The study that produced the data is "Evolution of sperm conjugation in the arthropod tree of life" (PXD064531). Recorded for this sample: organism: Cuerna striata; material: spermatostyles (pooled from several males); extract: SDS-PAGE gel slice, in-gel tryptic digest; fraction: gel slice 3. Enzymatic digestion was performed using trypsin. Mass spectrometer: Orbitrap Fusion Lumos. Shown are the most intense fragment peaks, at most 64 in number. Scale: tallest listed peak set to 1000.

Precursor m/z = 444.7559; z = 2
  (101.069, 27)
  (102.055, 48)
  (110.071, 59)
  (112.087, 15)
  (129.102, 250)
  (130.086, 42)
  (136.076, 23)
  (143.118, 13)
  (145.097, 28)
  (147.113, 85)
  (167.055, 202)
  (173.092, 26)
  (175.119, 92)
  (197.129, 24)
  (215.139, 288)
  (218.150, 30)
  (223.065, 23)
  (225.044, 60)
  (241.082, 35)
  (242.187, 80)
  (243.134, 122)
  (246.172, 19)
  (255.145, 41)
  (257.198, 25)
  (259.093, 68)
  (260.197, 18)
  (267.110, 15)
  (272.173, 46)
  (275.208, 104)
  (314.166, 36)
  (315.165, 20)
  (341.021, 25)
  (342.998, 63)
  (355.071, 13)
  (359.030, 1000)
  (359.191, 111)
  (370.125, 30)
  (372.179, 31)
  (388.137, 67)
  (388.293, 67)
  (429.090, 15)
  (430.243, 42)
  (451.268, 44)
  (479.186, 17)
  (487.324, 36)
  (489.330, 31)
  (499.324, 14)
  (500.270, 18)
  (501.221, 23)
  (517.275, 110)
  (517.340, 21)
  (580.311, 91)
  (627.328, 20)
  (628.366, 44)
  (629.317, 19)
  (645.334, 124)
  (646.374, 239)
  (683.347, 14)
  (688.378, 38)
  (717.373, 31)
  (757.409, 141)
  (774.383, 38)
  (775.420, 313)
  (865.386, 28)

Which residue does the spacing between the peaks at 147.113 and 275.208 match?
Gap 128.095: lysine (K), residue mass 128.095.

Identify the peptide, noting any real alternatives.
  LEEELKK (prob. 0.98)

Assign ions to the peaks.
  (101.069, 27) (unassigned)
  (102.055, 48) (immonium E)
  (110.071, 59) (unassigned)
  (112.087, 15) (unassigned)
  (129.102, 250) (y(1)-H2O)
  (130.086, 42) (y(1)-NH3)
  (136.076, 23) (unassigned)
  (143.118, 13) (unassigned)
  (145.097, 28) (unassigned)
  (147.113, 85) (y(1))
  (167.055, 202) (unassigned)
  (173.092, 26) (unassigned)
  (175.119, 92) (unassigned)
  (197.129, 24) (unassigned)
  (215.139, 288) (a(2))
  (218.150, 30) (unassigned)
  (223.065, 23) (unassigned)
  (225.044, 60) (unassigned)
  (241.082, 35) (unassigned)
  (242.187, 80) (unassigned)
  (243.134, 122) (b(2))
  (246.172, 19) (unassigned)
  (255.145, 41) (unassigned)
  (257.198, 25) (y(2)-H2O)
  (259.093, 68) (unassigned)
  (260.197, 18) (unassigned)
  (267.110, 15) (unassigned)
  (272.173, 46) (unassigned)
  (275.208, 104) (y(2))
  (314.166, 36) (unassigned)
  (315.165, 20) (unassigned)
  (341.021, 25) (unassigned)
  (342.998, 63) (unassigned)
  (355.071, 13) (unassigned)
  (359.030, 1000) (unassigned)
  (359.191, 111) (unassigned)
  (370.125, 30) (int. EEE-H2O)
  (372.179, 31) (b(3))
  (388.137, 67) (int. EEE)
  (388.293, 67) (y(3))
  (429.090, 15) (unassigned)
  (430.243, 42) (unassigned)
  (451.268, 44) (unassigned)
  (479.186, 17) (unassigned)
  (487.324, 36) (unassigned)
  (489.330, 31) (unassigned)
  (499.324, 14) (y(4)-H2O)
  (500.270, 18) (int. EELK)
  (501.221, 23) (b(4))
  (517.275, 110) (unassigned)
  (517.340, 21) (y(4))
  (580.311, 91) (unassigned)
  (627.328, 20) (unassigned)
  (628.366, 44) (y(5)-H2O)
  (629.317, 19) (unassigned)
  (645.334, 124) (unassigned)
  (646.374, 239) (y(5))
  (683.347, 14) (unassigned)
  (688.378, 38) (unassigned)
  (717.373, 31) (unassigned)
  (757.409, 141) (y(6)-H2O)
  (774.383, 38) (unassigned)
  (775.420, 313) (y(6))
  (865.386, 28) (unassigned)

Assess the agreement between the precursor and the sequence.
Error in ppm: +1.0 (calculated m/z 444.7555).

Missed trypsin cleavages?
1 left uncut: after K6.

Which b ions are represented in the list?
b2, b3 and b4.